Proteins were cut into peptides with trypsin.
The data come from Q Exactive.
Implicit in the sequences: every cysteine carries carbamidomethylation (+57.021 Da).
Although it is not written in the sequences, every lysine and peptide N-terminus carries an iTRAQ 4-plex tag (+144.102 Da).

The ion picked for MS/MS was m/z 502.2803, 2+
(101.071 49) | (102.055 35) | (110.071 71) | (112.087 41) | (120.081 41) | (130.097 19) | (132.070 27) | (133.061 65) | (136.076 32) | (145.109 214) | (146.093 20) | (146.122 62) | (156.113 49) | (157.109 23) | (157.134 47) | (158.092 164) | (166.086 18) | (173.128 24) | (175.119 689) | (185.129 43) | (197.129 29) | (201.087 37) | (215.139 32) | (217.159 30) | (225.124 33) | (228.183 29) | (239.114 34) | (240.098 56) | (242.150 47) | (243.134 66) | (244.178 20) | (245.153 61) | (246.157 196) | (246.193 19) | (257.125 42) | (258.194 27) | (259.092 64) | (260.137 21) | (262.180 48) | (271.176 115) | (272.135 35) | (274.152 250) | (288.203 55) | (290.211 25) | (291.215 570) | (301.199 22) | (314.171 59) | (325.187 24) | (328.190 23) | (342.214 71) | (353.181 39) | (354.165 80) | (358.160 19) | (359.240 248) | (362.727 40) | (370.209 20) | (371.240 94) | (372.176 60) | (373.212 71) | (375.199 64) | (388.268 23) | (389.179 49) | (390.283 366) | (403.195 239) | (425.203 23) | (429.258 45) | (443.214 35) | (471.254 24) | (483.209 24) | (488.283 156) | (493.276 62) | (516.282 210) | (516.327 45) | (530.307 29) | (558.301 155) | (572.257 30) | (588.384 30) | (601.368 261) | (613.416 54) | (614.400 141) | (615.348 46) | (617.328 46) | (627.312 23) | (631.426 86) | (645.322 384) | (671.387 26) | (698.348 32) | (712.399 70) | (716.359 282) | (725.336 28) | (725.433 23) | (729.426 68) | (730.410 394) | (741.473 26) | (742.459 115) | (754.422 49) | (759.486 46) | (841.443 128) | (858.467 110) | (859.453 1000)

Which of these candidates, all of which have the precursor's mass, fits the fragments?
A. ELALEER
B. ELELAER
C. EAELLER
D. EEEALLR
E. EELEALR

Option E: EELEALR. The number of matched b and y ions is 4 for A, 7 for B, 3 for C, 7 for D and 11 for E.

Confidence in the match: probable
Peak annotations: [(175.119, "y1"), (730.410, "y6"), (645.322, "b4"), (716.359, "b5"), (601.368, "y5"), (274.152, "b1"), (359.240, "y3"), (403.195, "b2"), (145.109, "intact tag"), (516.282, "b3"), (246.157, "a1"), (158.092, "y1-17"), (488.283, "y4"), (271.176, "y2-17"), (354.165, "internal-ELE-18"), (342.214, "y3-17"), (712.399, "y6-18"), (243.134, "internal-EL"), (375.199, "a2"), (493.276, "parent-18(2+)"), (372.176, "internal-ELE"), (314.171, "internal-LEA"), (288.203, "y2"), (157.134, "internal-AL-28"), (617.328, "a4"), (185.129, "internal-AL"), (112.087, "imm. R-17"), (201.087, "internal-EA"), (102.055, "imm. E"), (443.214, "internal-ELEA"), (225.124, "internal-EL-18"), (698.348, "b5-18"), (215.139, "internal-EL-28"), (471.254, "y4-17"), (157.109, "y1-18"), (627.312, "b4-18")]